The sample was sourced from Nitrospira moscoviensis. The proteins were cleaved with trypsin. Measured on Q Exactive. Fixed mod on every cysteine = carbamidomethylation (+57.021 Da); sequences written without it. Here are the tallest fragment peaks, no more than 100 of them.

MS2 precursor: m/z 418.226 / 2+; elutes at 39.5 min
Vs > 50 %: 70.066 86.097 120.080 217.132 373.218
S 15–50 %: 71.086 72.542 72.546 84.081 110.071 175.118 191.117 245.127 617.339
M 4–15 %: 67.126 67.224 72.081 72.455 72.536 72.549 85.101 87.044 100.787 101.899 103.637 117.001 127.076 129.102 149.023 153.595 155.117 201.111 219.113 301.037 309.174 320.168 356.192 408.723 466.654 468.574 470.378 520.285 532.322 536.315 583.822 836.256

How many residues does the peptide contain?
7 residues.

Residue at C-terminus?
It is arginine (R).

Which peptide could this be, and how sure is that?
* FAPFPTR (prob. 98%)

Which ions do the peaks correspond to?
immonium P at 70.07, immonium F at 120.08, y1 at 175.12, a2 at 191.12, internal-PF-CO at 217.13, b2 at 219.11, internal-PF at 245.13, y5++ at 309.17, y3-NH3 at 356.19, y3 at 373.22, y4 at 520.29, y5 at 617.34